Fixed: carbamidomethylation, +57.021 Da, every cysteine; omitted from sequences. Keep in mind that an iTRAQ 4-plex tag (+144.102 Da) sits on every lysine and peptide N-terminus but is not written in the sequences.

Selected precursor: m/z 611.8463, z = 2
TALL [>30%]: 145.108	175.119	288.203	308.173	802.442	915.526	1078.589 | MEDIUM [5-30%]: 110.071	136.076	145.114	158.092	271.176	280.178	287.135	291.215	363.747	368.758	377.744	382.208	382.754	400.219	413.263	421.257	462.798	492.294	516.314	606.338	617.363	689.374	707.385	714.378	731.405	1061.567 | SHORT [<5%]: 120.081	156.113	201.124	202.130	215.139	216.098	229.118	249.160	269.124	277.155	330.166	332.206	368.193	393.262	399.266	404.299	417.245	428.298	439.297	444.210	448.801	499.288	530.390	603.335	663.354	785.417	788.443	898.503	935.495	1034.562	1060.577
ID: YIANTVELR, confident, 99%
Chemical formula: C52[13C]3H91N14[15N]O16 | Precursor mass error: -4.8 ppm | Bonds covered: 8 of 8 | Source protein: Dolichyl-diphosphooligosaccharide--protein glycosyltransferase subunit 2 (Rpn2, Q9DBG6) | Location: 358-366 | Species: Mus musculus | Neutral mass: 1221.678 Da
Peak assignments: y1 = 175.119, y2 = 288.203, y3 = 417.245, y4 = 516.314, y5 = 617.363, y6 = 731.405, y7 = 802.442, y8 = 915.526, b1 = 308.173, b2 = 421.257, b3 = 492.294, b4 = 606.338, b5 = 707.385, b7 = 935.495, y1-NH3 = 158.092, y2-NH3 = 271.176, y3-NH3 = 400.219, y4-NH3 = 499.288, y6-NH3 = 714.378, y7-NH3 = 785.417, y8-NH3 = 898.503, b5-H2O = 689.374, b6-H2O = 788.443, a1 = 280.178, a2 = 393.262, precursor-NH3++ = 603.335, TV internal = 201.124, NT internal = 216.098, VE internal = 229.118, ANT-H2O internal = 269.124, ANT internal = 287.135, TVE internal = 330.166, NTVE internal = 444.210, imm. Y = 136.076, tag ion = 145.108

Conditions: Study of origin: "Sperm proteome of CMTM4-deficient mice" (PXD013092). Source species: Mus musculus. Sample conditions: material: sperm; itraq mix: Cmtm4 knockout and wild type. The sample was digested using trypsin. Run on Q Exactive.